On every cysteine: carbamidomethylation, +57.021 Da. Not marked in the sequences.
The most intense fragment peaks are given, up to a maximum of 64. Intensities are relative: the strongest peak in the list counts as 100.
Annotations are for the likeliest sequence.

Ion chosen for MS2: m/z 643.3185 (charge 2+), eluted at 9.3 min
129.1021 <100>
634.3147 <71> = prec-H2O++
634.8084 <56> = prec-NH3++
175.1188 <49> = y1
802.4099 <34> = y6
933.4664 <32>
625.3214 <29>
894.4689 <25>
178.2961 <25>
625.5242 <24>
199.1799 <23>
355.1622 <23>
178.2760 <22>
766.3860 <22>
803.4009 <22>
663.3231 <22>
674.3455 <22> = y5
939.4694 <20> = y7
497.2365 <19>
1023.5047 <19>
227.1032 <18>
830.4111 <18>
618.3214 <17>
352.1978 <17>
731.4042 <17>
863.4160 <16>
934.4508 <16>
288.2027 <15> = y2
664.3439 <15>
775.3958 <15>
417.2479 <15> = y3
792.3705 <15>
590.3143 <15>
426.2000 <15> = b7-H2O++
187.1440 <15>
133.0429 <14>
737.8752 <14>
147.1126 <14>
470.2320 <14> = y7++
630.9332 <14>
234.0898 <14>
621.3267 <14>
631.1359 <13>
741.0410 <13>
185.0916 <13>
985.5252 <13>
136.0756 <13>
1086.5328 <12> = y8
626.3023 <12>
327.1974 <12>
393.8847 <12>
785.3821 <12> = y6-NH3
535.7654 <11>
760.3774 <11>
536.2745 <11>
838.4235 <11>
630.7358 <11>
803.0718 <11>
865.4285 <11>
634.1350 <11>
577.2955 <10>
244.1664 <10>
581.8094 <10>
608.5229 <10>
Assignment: QAFHQEQELR
Assignment confidence: 0.99
Mods: none
Calculated mass: 1284.6211 Da
Error: +1.0 ppm
Matched intensity: 27%
Bonds covered: 7 of 9
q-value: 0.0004
Species: Mus musculus
Order not shown by the fragments: Q1-A2, E6-Q7

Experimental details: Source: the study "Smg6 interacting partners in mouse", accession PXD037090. In terms of species, the sample is from Mus musculus. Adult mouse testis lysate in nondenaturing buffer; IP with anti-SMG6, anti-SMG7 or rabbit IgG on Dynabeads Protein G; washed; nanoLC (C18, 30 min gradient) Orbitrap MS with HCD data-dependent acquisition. Sample conditions: material: chromatoid body from testis; genotype: Smg6 germ-cell conditional knockout (Ngn3-Cre); extract: DDX4 immunoprecipitation (chromatoid body isolation). Digestion was done with trypsin. Which instrument and fragmentation? LTQ Orbitrap Elite and HCD.